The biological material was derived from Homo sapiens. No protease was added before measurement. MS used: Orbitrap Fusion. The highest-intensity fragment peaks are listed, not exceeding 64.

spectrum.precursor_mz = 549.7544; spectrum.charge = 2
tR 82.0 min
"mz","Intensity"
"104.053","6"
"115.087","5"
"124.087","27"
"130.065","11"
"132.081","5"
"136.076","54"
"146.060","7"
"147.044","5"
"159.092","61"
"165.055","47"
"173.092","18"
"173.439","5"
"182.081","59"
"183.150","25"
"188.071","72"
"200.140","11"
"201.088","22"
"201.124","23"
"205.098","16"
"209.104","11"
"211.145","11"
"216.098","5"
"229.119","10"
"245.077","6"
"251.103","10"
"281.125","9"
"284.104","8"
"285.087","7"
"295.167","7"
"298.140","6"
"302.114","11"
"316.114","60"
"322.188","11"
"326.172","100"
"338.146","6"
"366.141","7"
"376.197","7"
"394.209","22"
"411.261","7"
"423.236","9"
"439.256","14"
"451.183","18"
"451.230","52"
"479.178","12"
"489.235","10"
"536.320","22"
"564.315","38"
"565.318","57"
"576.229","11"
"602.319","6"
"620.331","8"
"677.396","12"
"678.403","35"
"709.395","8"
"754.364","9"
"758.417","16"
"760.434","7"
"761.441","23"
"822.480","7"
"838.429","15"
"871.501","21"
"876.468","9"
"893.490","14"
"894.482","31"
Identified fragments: 326.172 internal PID; 316.114 b3; 182.081 y1; 136.076 immonium Y; 201.088 b2; 451.183 a4; 173.092 a2; 439.256 internal PIDL; 479.178 b4; 576.229 b5; 489.235 internal DYPI; 620.331 y5; 295.167 y2; 602.319 y5-H2O
Assignment: AEDYPIDLY (high, 99%)
PTMs: none; Monoisotopic mass: 1097.4917 Da; Precursor mass error: +2.3 ppm; Protein's organism: Homo sapiens; Observed mass: 1097.494 Da; Stretches of unproven order: A1-E2, I6-D7